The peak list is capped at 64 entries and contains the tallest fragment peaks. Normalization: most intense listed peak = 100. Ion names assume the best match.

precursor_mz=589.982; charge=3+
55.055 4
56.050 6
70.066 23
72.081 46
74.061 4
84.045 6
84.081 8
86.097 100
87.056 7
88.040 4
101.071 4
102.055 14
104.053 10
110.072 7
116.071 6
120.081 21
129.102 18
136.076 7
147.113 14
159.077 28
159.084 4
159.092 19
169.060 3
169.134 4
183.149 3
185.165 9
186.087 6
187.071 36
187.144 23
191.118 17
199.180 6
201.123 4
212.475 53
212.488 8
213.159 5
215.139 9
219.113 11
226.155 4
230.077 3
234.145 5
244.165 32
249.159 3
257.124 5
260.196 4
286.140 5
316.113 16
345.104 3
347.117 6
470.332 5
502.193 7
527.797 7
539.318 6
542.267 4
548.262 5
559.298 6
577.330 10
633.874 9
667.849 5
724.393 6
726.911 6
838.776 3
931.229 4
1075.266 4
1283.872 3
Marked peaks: 147.113 -> y1 +K, 74.061 -> y1(2+), 244.165 -> y2 +P, 470.332 -> y4 +LL, 527.797 -> y9(2+), 577.330 -> y10(2+) +V, 633.874 -> y11(2+) +I, 726.911 -> y12(2+) +W, 187.071 -> b2 +DA, 316.113 -> b3 +E, 502.193 -> b4 +W, 129.102 -> y1-H2O, 226.155 -> y2-H2O, 169.060 -> b2-H2O, 88.040 -> a1, 159.077 -> a2, 185.165 -> int(IV-CO), 213.159 -> int(IV), 70.066 -> imm(P), 72.081 -> imm(V), 84.045 -> imm(E-H2O), 84.081 -> imm(K-NH3), 86.097 -> imm(L/I), 102.055 -> imm(E), 159.092 -> imm(W)
Possible sequences: {"DAEWIVSRPEDLLPK": "confident, 99%"}
Molecular formula: C80H126N20O25
Explained intensity: 59%
Backbone bonds with an ion: 8 of 14
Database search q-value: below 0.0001
Organism: Cryptococcus neoformans
Stretches of unproven order: D1-A2, S7-D11

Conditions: The sample under study is from Cryptococcus neoformans VNI. Sample conditions: strain: clinical isolate 2807 (VNI); material: cytoplasmic protein extract of yeast cells; medium: minimal medium. Cleavage enzyme: trypsin. Instrument: Q Exactive HF.